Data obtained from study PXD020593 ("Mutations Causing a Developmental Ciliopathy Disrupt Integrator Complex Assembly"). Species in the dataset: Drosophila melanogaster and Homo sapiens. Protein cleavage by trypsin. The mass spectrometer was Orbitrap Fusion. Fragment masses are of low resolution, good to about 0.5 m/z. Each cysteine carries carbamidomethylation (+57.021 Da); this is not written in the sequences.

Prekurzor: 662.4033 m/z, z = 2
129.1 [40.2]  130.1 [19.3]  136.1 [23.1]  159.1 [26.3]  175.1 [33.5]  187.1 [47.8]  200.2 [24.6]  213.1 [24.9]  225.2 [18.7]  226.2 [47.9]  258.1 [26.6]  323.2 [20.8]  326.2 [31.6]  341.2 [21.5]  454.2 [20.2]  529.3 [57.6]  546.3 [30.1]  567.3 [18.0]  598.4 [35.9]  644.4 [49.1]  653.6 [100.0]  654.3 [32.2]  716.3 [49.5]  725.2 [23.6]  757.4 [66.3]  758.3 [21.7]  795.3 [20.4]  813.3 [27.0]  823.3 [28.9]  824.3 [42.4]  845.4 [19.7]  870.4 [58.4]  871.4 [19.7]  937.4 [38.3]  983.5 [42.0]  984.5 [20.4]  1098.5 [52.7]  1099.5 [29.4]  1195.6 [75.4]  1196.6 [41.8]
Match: KPDLLLDIIQR
Match probability: 99%
Modifications: none
Elemental formula: C60H106N16O17
Theoretical neutral mass: 1322.7922 Da
Mass error: -0.1 ppm
Explained intensity: 62%
Organism: Drosophila melanogaster
Order not shown by the fragments: I8-Q10
Annotated peaks:
175.1 → y1
529.3 → y4
644.4 → y5
757.4 → y6
870.4 → y7
983.5 → y8
1098.5 → y9
1195.6 → y10
598.4 → y10++
226.2 → b2
341.2 → b3
454.2 → b4
567.3 → b5
795.3 → b7
323.2 → b3-H2O
653.6 → p-H2O++
654.3 → p-NH3++
758.3 → y6 iso1
871.4 → y7 iso1
984.5 → y8 iso1
1099.5 → y9 iso1
1196.6 → y10 iso1